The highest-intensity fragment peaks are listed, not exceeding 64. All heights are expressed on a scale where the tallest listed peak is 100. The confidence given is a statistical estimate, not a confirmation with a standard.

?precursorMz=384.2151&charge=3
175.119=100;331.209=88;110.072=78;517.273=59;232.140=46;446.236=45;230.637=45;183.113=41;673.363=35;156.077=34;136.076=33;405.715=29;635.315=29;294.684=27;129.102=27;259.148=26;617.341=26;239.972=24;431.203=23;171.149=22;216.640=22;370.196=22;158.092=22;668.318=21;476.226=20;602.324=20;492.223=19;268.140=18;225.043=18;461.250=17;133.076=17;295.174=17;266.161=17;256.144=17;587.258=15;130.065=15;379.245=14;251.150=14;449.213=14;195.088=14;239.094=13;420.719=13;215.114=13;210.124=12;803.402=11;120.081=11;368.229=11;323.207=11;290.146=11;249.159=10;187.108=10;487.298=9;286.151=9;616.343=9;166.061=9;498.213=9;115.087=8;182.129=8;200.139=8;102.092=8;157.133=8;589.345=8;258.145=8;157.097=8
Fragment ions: 175.12 -> y1, 232.14 -> y2, 331.21 -> y3, 446.24 -> y4, 517.27 -> y5, 616.34 -> y6, 673.36 -> y7, 405.72 -> y8^2, 158.09 -> y1-17, 215.11 -> y2-17, 210.12 -> b2-18, 323.21 -> b3-18, 461.25 -> b4-17, 230.64 -> b4-18^2, 259.15 -> b5-18^2, 617.34 -> b6-17, 803.40 -> b8-17, 200.14 -> a2, 129.10 -> internal GV-28, 157.10 -> internal GV, 195.09 -> internal HG, 251.15 -> internal IH, 110.07 -> immonium H
Leading candidate: QVIHGVADVGR
Confidence: 99%
PTMs: none | Precursor error: -1.7 ppm | Backbone bonds with an ion: 8 of 10 | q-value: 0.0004 | Source protein: Probable adenylyltransferase/sulfurtransferase MoeZ (moeZ, P9WMN7) | Position in protein: 85-95 | Order not shown by the fragments: Q1-I3

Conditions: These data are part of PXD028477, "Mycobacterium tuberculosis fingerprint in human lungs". The study's record names Homo sapiens and Mycobacterium tuberculosis H37Rv. Experimental condition: material: exhaled breath condensate; extract: total protein, trypsin digest. Digestion protease: trypsin. Mass spectrometer: Q Exactive HF-X.